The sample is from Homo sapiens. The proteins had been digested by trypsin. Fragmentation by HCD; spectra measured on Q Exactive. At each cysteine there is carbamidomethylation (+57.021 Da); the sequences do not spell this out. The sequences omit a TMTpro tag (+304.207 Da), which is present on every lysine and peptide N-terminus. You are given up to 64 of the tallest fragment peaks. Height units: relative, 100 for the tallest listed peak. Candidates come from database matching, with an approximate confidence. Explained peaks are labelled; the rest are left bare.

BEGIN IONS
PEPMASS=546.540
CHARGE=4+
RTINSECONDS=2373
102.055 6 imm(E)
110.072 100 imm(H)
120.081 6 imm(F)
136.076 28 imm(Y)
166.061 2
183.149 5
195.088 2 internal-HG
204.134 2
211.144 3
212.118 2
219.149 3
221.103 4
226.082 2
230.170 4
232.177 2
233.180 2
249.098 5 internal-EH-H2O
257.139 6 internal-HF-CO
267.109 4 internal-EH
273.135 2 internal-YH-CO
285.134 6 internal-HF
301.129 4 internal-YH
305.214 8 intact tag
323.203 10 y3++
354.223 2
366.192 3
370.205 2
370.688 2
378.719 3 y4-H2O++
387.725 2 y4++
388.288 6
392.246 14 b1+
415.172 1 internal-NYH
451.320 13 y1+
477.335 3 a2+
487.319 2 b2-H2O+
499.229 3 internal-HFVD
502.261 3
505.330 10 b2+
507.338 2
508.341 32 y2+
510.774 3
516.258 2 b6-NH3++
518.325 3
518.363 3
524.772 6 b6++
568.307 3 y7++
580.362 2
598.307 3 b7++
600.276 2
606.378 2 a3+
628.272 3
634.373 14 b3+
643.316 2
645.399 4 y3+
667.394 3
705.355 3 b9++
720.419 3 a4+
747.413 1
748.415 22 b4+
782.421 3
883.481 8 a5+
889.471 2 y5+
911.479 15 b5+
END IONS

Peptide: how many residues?
Length: 13 residues.

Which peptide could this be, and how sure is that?
SLENYHFVDEHGK
Probability correct: 99%

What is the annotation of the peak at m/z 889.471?
m/z 889.471: y5+, the last 5 residues (DEHGK), charge 1+.

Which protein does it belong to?
Clathrin interactor 1 (CLINT1, Q14677), residues 110 to 122.

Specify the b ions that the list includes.
b1, b2, b3, b4, b5, b6, b7 and b9.